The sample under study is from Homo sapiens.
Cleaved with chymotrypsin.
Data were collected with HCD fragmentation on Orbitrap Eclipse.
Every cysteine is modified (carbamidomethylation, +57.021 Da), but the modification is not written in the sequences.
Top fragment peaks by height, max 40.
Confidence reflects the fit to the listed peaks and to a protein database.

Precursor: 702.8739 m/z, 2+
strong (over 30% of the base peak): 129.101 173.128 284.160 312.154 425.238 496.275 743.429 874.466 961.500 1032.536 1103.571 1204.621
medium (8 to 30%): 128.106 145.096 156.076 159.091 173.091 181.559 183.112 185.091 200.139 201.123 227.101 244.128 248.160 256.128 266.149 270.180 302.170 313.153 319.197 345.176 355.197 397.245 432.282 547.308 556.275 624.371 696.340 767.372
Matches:
1. VTTAASMPVDIAKT: 0.99
Matched intensity: 79%
Cleavages seen: 10 of 13
Source protein: Mitochondrial 2-oxoglutarate/malate carrier protein (SLC25A11, Q02978)
Species: Homo sapiens
Neutral mass: 1403.733 Da
Cleavage: one end was not made by the enzyme
Explained peaks: 145.096 is TA-CO internal | 173.091 is TA internal | 173.128 is a2 | 183.112 is b2-H2O | 200.139 is AK internal | 201.123 is b2 | 244.128 is TAA internal | 248.160 is y2 | 284.160 is b3-H2O | 302.170 is b3 | 312.154 is PVD internal | 319.197 is y3 | 345.176 is TTAA internal | 355.197 is b4-H2O | 425.238 is PVDI internal | 432.282 is y4 | 496.275 is PVDIA internal | 547.308 is y5 | 624.371 is PVDIAK internal | 743.429 is y7 | 874.466 is y8 | 961.500 is y9 | 1032.536 is y10 | 1103.571 is y11 | 1204.621 is y12